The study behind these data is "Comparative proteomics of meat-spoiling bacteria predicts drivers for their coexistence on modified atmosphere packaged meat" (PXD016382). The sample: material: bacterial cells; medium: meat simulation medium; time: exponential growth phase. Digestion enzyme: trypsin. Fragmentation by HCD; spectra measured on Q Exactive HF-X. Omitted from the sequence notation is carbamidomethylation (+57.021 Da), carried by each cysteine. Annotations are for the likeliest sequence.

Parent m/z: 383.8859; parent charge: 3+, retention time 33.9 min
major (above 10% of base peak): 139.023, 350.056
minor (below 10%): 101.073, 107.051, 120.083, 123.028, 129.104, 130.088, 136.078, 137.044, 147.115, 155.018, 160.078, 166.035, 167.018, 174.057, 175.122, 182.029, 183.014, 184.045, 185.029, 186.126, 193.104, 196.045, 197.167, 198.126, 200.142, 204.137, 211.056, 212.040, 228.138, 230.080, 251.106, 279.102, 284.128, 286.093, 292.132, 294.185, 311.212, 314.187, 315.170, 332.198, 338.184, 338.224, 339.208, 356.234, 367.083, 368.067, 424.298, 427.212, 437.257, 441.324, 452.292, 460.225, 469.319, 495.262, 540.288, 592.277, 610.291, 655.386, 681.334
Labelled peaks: y5 (610.291); b4 (469.319); y1-18 (129.104); imm(Y) (136.078); b3 (356.234); y2 (204.137); y3-17 (315.170); a4 (441.324); y4 (495.262); y1 (147.115); b3-17 (339.208); b4-17 (452.292); y1-17 (130.088); y3 (332.198); y3-18 (314.187); imm(Q) (101.073); y2-18 (186.126); y6 (681.334); b3-18 (338.224); y5-18 (592.277); b6 (655.386)
Proposed sequence: KINLADYQGK
Assignment confidence: 0.99
Also possible: none
Mods: none
Formula: C51H84N14O16
Calculated monoisotopic mass: 1148.6190 Da
Error: +14.7 ppm
Explained intensity: 25%
Bond coverage: 7 of 9
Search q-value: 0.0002
From protein: Thiol peroxidase (tpx, A0AAW9K8T2)
Taxon: Carnobacterium maltaromaticum
Neutral mass: 1148.636 Da
Order not fixed by the main ion series: K1-N3